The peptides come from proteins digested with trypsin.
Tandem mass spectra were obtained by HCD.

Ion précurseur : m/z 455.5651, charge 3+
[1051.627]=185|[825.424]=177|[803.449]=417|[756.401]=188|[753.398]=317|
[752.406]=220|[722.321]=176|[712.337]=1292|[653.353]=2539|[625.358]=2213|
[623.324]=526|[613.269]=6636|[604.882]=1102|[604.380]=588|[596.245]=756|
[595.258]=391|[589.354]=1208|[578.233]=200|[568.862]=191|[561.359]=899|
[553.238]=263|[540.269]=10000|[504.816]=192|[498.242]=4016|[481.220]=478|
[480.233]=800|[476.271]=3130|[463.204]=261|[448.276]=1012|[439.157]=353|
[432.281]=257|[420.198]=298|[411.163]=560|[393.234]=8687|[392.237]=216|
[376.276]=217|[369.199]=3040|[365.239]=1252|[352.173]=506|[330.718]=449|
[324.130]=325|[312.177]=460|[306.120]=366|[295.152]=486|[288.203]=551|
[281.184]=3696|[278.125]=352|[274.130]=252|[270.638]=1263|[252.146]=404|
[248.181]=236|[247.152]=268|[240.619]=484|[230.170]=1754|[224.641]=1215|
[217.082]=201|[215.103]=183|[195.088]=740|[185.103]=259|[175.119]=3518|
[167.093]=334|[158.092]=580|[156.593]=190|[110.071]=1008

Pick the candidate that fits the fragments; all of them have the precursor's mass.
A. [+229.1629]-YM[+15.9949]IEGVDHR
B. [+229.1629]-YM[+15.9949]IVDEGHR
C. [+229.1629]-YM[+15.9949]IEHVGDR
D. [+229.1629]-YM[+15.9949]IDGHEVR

B, peptide [+229.1629]-YM[+15.9949]IVDEGHR. Matched b and y ion counts: 8 for A, 12 for B, 6 for C and 6 for D.

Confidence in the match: high
Labelled peaks: 110.071: H immonium | 156.593: y2++ | 158.092: y1-NH3+ | 167.093: int. GH-CO | 175.119: y1+ | 185.103: y3++ | 195.088: int. GH | 215.103: int. VD | 230.170: whole tag | 240.619: y4-H2O++ | 295.152: y2-NH3+ | 306.120: int. EGH-H2O | 312.177: y2+ | 324.130: int. EGH | 352.173: y3-NH3+ | 365.239: a1+ | 369.199: y3+ | 393.234: b1+ | 439.157: int. DEGH | 476.271: b2-CH4SO+ | 480.233: y4-H2O+ | 481.220: y4-NH3+ | 498.242: y4+ | 540.269: b2+ | 589.354: b3-CH4SO+ | 595.258: y5-H2O+ | 596.245: y5-NH3+ | 613.269: y5+ | 625.358: a3+ | 653.353: b3+ | 712.337: y6+ | 803.449: b5-CH4SO+ | 825.424: y7+